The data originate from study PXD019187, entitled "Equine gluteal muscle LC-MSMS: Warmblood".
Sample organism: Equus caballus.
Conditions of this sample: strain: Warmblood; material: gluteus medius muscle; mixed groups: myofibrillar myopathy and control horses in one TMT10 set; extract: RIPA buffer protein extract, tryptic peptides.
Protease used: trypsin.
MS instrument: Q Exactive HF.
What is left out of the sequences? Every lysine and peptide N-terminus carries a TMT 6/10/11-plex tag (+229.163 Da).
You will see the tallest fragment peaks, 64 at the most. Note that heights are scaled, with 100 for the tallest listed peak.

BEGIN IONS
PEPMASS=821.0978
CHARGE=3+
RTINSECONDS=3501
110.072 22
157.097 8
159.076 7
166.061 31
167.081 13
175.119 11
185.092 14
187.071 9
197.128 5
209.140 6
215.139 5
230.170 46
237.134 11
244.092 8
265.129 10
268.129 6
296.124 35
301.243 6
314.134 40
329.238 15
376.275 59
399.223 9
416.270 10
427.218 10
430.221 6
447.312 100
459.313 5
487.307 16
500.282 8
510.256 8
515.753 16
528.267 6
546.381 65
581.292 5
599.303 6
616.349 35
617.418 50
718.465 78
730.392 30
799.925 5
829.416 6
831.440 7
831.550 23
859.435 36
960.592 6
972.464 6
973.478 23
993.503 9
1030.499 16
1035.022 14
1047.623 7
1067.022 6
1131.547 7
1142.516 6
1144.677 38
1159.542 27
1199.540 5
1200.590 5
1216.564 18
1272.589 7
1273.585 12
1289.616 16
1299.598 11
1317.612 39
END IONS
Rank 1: VSAENENGEGTPSEITAVAK
Est. probability: 99%
Elemental formula: C98[13C]8H175N25[15N]2O39
Explained intensity: 82%
Bond coverage: 19 of 19
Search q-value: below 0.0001
Source protein: Titin (TTN, A0A5F5PKC5)
Position in protein: 20845-20864
Protein's organism: Equus caballus
Measured neutral mass: 2460.272 Da
Peak labels: 376.28: y1+; 447.31: y2+; 546.38: y3+; 617.42: y4+; 718.47: y5+; 831.55: y6+; 960.59: y7+; 1047.62: y8+; 1144.68: y9+; 1067.02: y19++; 329.24: b1+; 416.27: b2+; 487.31: b3+; 616.35: b4+; 730.39: b5+; 859.44: b6+; 973.48: b7+; 1030.50: b8+; 1159.54: b9+; 1216.56: b10+; 1317.61: b11+; 1142.52: b9-NH3+; 1199.54: b10-NH3+; 1299.60: b11-H2O+; 301.24: a1+; 459.31: a3+; 831.44: a6+; 1131.55: a9+; 1289.62: a11+; 157.10: int PS-CO; 159.08: int SA; 167.08: int PS-H2O; 185.09: int PS; 187.07: int GE; 197.13: int IT-H2O; 215.14: int IT; 244.09: int EN; 296.12: int PSE-H2O; 314.13: int PSE; 427.22: int PSEI; 528.27: int PSEIT; 599.30: int PSEITA; 230.17: cleaved tag